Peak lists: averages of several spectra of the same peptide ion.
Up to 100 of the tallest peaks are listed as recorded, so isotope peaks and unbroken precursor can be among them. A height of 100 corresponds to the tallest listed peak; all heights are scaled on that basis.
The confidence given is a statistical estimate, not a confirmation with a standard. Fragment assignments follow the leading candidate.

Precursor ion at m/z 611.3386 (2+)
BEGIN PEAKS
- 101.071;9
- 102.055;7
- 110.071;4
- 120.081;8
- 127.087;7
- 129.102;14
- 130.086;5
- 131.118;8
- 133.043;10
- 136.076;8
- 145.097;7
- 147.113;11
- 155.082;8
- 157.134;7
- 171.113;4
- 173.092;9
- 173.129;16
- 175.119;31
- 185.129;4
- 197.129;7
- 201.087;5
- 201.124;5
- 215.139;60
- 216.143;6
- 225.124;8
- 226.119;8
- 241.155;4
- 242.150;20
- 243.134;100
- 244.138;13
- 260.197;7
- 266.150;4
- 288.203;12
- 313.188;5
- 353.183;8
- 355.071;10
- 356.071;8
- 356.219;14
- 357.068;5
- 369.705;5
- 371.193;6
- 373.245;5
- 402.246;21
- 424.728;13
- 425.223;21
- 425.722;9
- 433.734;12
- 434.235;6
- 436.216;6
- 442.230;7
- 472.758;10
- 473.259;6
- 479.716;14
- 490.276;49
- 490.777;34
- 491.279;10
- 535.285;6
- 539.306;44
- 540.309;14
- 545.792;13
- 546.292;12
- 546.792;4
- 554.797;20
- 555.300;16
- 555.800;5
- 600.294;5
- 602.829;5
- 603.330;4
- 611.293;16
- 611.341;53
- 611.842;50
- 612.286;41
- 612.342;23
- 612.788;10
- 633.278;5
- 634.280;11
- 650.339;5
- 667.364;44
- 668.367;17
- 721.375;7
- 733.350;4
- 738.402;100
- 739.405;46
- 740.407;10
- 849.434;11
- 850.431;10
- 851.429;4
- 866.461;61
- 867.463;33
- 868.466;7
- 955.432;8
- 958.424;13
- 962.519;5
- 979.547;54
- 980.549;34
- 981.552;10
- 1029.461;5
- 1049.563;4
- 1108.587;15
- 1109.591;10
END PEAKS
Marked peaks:
mz,ion
175.119,y1 +R
288.203,y2 +L
402.246,y3 +N
539.306,y4 +H
667.364,y5 +Q
738.402,y6 +A
369.705,y6++
866.461,y7 +Q
433.734,y7++
979.547,y8 +L
490.276,y8++
1108.587,y9 +E
554.797,y9++
243.134,b2 +IE
356.219,b3 +L
650.339,y5-NH3
721.375,y6-NH3
849.434,y7-NH3
425.223,y7-NH3++
962.519,y8-NH3
545.792,y9-H2O++
225.124,b2-H2O
215.139,a2
602.829,precursor-NH3++
611.341,precursor++
242.150,int. LQ
313.188,int. LQA
353.183,int. ELQ-H2O
371.193,int. ELQ
442.230,int. ELQA
101.071,immonium Q
102.055,immonium E
110.071,immonium H
216.143,a2 M+1
244.138,b2 M+1
425.722,y7-NH3++ M+1
434.235,y7++ M+1
490.777,y8++ M+1
491.279,y8++ M+2
540.309,y4 M+1
546.292,y9-H2O++ M+1
546.792,y9-H2O++ M+2
555.300,y9++ M+1
555.800,y9++ M+2
603.330,precursor-NH3++ M+1
611.842,precursor++ M+1
612.342,precursor++ M+2
668.367,y5 M+1
739.405,y6 M+1
740.407,y6 M+2
850.431,y7-NH3 M+1
851.429,y7-NH3 M+2
867.463,y7 M+1
868.466,y7 M+2
980.549,y8 M+1
981.552,y8 M+2
1109.591,y9 M+1
Assignment: IELQAQHNLR
Estimated probability: 99%
PTMs: none; Molecular formula: C52H88N18O16; Stretches of unproven order: none

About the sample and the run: Organism: Homo sapiens. Fragmentation used: HCD.